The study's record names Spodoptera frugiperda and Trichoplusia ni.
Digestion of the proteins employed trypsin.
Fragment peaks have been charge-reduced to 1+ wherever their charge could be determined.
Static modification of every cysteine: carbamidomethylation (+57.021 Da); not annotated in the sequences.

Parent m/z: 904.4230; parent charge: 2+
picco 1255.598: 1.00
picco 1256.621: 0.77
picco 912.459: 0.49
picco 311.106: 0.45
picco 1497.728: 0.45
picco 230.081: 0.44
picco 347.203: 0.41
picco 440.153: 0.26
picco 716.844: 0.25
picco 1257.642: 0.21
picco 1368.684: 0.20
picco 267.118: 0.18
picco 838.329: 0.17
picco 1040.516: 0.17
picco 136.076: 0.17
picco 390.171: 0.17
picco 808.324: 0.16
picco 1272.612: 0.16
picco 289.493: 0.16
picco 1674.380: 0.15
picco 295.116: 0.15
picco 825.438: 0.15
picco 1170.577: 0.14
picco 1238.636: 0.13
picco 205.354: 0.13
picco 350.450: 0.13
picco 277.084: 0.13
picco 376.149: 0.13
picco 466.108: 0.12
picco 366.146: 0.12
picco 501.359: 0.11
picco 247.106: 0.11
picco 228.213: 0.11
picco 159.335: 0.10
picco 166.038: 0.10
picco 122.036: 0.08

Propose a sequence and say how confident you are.
YM[+15.9949]EISQQSYAMITAR, 99%

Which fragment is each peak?
1255.598: y11, 912.459: y8, 311.106: b2, 1497.728: y13, 347.203: y3, 440.153: b3, 1368.684: y12, 1040.516: y9, 136.076: imm Y, 390.171: internal M[+15.9949]EI, 825.438: y7, 277.084: internal M[+15.9949]E, 376.149: b3-CH4SO, 366.146: internal YAM, 247.106: b2-CH4SO

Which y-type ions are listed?
y3, y7, y8, y9, y11, y12 and y13.

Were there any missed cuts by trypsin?
It has none.

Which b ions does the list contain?
b2 and b3.

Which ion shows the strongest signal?
The peak at m/z 1255.598 comes from y11, that is, the last 11 residues (SQQSYAMITAR), charge 1+.